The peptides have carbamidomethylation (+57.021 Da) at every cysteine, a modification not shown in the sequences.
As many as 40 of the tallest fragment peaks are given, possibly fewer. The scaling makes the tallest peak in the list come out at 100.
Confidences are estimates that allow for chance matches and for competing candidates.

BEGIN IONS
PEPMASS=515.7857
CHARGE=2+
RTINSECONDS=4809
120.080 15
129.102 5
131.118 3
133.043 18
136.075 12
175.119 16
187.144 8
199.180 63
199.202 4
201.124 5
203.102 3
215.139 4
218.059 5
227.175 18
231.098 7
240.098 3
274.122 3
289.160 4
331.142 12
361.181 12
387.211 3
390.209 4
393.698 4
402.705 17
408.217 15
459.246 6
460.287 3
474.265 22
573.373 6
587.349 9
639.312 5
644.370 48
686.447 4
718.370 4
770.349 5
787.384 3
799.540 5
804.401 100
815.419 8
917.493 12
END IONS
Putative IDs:
1. LLCGLLADR	near certain
Formula: C44H79N13O13S | Calculated monoisotopic mass: 1029.5641 Da | Share of listed intensity explained: 72% | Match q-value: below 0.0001 | Species: Cricetulus griseus | Neutral mass: 1029.557 Da | Stretches of unproven order: A7-D8
Fragment matches: 175.12 y1+ | 361.18 y3+ | 474.27 y4+ | 587.35 y5+ | 644.37 y6+ | 804.40 y7+ | 402.71 y7++ | 917.49 y8+ | 459.25 y8++ | 227.18 b2+ | 393.70 y7-H2O++ | 199.18 a2+ | 218.06 int(CG) | 274.12 int(LC) | 331.14 int(LCG) | 133.04 immonium C(cam)

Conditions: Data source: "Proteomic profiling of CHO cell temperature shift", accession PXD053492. Organism: Cricetulus griseus. Sample details: strain: CHO-K1 (monoclonal antibody producing); material: cells; medium: SFM-II; treatment: temperature shift to 31 °C. Digest: trypsin. Instrument: Orbitrap Eclipse (fragmentation by HCD).